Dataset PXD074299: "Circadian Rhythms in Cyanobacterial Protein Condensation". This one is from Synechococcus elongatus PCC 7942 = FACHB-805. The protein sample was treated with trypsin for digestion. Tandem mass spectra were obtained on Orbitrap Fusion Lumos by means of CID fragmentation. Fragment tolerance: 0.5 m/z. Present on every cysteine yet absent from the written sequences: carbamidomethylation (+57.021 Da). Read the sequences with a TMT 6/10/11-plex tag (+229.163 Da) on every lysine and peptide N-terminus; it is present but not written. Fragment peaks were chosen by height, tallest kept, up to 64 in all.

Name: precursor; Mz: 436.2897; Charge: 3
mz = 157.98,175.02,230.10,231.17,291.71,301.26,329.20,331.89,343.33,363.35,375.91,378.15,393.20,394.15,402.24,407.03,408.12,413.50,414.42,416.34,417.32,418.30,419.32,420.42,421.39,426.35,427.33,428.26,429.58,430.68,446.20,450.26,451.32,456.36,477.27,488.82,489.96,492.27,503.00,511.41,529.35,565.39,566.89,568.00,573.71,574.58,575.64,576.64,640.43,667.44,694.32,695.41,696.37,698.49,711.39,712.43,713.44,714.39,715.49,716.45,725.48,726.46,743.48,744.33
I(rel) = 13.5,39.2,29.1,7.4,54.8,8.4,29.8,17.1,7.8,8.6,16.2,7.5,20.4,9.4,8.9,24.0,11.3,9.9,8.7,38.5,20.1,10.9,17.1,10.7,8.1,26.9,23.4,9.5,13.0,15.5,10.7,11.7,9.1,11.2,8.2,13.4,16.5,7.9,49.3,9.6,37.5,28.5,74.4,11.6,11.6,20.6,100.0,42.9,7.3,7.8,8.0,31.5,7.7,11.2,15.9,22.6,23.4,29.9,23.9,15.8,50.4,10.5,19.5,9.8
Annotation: 175.02 y1 +R; 416.34 y3 +IQ; 529.35 y4 +L; 725.48 y6 +PV; 363.35 y6^2; 489.96 y8^2 +PR; 329.20 b1 +V; 426.35 b2 +P; 291.71 b3^2 +R; 503.00 b7^2; 566.89 b8^2 +Q; 565.39 b3-NH3; 301.26 a1; 726.46 y6 M+1
Match: VPRPVLIQR (99%)
Matched intensity: 37%; Cleavages seen: 7 of 8; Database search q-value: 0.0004; Observed mass: 1305.847 Da